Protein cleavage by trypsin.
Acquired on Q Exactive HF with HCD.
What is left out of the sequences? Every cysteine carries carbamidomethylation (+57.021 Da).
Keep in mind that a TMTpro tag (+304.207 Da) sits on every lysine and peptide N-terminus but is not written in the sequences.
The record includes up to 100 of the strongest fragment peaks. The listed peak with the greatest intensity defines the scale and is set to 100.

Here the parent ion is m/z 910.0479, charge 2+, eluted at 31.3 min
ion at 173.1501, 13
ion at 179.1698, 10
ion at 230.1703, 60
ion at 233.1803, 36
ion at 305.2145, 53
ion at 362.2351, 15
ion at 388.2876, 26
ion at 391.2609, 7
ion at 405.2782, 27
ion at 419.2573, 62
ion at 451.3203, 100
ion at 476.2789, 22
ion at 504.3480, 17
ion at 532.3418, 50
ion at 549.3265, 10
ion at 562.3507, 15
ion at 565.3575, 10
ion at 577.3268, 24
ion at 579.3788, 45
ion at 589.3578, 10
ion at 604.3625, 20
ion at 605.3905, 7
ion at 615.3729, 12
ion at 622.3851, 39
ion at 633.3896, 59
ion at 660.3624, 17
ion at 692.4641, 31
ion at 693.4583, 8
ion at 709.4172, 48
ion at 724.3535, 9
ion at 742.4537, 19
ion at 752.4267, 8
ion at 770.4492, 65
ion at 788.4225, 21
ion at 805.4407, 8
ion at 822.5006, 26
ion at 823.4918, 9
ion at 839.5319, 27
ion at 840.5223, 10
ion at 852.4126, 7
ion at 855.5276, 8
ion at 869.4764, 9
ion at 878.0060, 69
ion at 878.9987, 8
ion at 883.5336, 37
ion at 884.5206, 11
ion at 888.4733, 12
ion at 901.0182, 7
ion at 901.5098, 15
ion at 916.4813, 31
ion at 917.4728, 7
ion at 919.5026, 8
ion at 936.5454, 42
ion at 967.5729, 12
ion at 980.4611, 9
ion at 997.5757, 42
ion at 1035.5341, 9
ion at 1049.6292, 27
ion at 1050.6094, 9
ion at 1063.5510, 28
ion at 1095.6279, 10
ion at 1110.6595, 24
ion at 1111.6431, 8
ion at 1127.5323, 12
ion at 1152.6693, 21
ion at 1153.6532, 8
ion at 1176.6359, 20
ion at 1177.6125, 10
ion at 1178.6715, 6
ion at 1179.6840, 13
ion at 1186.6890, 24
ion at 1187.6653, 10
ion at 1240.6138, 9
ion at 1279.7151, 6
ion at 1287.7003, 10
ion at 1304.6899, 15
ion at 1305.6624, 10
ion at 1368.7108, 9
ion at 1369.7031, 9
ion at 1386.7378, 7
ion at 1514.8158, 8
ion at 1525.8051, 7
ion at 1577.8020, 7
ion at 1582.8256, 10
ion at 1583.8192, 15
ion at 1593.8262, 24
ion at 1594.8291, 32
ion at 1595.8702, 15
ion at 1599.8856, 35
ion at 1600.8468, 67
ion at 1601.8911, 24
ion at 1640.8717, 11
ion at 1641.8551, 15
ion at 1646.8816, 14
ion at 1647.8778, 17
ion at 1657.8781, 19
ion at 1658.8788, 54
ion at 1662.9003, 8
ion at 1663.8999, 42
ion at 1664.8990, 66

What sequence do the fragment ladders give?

A precursor at m/z 910.0479 with charge 2+ means a neutral mass of 1818.081 Da.

y fragments, read from the C-terminus, starting with one water and one proton (19.018):
y1 451.3203: +432.3025 = K(+304.21)
y2 565.3575: +114.0372 = N
y3 622.3851: +57.0276 = G
y4 709.4172: +87.0321 = S
y5 822.5006: +113.0834 = L/I
y6 936.5454: +114.0448 = N
y7 1049.6292: +113.0838 = L/I
y8 1186.6890: +137.0598 = H
Subtract the last y ion from the whole peptide (MH+): 632.40 = a stretch of undetermined residues

The b ladder begins at 1.007 (a proton) and is read from the N-terminus:
b1 419.2573: +418.2500 = N with the terminal +304.21
b2 532.3418: +113.0845 = L/I
b3 633.3896: +101.0478 = T
b4 770.4492: +137.0596 = H
b5 883.5336: +113.0844 = L/I
b6 997.5757: +114.0421 = N
b7 1110.6595: +113.0838 = L/I

The spectrum matches NLTHLNLSGNK, whose calculated mass is 1818.061 Da. The ladders do not distinguish L from I.

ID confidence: 90%
Matched peaks: 451.3203 y(1); 565.3575 y(2); 622.3851 y(3); 709.4172 y(4); 822.5006 y(5); 936.5454 y(6); 1049.6292 y(7); 1186.6890 y(8); 419.2573 b(1); 532.3418 b(2); 633.3896 b(3); 770.4492 b(4); 883.5336 b(5); 997.5757 b(6); 1110.6595 b(7); 615.3729 b(3)-H2O; 1179.6840 b(8)-H2O; 391.2609 a(1); 504.3480 a(2); 605.3905 a(3); 742.4537 a(4); 305.2145 cleaved tag